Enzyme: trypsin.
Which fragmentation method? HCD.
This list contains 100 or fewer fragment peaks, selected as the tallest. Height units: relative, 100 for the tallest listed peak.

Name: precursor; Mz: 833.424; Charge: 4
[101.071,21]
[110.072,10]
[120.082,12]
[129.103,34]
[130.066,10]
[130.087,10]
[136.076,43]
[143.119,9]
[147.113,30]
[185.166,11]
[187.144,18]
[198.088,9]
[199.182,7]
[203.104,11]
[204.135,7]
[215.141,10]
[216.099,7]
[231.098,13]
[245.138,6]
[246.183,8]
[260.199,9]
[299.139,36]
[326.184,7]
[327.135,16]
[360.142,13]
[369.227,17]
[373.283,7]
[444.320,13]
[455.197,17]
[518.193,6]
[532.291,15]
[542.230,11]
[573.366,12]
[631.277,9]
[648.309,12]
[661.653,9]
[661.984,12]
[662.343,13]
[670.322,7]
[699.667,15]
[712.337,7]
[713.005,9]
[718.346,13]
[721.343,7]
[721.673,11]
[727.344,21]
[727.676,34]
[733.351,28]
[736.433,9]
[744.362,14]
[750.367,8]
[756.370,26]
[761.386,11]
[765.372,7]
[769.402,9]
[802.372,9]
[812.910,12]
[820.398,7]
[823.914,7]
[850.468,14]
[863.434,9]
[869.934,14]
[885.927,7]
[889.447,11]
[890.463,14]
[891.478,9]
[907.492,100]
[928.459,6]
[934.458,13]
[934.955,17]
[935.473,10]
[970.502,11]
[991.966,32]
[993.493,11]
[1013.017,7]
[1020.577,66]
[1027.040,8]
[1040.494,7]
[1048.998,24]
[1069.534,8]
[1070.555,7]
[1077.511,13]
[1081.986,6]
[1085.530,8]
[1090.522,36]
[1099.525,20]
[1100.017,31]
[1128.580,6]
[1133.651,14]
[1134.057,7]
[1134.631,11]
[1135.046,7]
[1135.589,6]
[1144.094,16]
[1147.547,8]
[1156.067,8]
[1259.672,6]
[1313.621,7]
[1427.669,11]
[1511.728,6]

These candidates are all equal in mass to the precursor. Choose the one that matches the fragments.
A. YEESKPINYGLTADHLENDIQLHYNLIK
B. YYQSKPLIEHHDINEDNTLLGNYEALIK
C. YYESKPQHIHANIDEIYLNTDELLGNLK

It is B, YYQSKPLIEHHDINEDNTLLGNYEALIK. b and y ions that find a matching peak: 5 for A, 27 for B and 3 for C.

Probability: 99%
Ions assigned: 101.071 -> imm(Q), 110.072 -> imm(H), 129.103 -> y_1-H2O, 130.087 -> y_1-NH3, 136.076 -> imm(Y), 147.113 -> y_1, 187.144 -> y_3++, 198.088 -> internal-QS-H2O, 215.141 -> internal-TL, 216.099 -> internal-QS, 260.199 -> y_2, 299.139 -> a_2, 327.135 -> b_2, 373.283 -> y_3, 444.320 -> y_4, 455.197 -> b_3, 542.230 -> b_4, 573.366 -> y_5, 661.653 -> b_16+++, 661.984 -> b_16+++ isotope, 670.322 -> b_5, 699.667 -> b_17+++, 733.351 -> b_18+++, 736.433 -> y_6, 756.370 -> b_12++, 812.910 -> b_13++, 850.468 -> y_7, 863.434 -> b_7-NH3, 869.934 -> b_14++, 890.463 -> y_8-NH3, 907.492 -> y_8, 934.458 -> b_15++, 934.955 -> b_15++ isotope, 991.966 -> b_16++, 1020.577 -> y_9, 1040.494 -> b_17-NH3++, 1048.998 -> b_17++, 1090.522 -> b_18-H2O++, 1099.525 -> b_18++, 1100.017 -> b_18++ isotope, 1133.651 -> y_10, 1147.547 -> b_19-NH3++, 1156.067 -> b_19++, 1259.672 -> b_10, 1511.728 -> b_12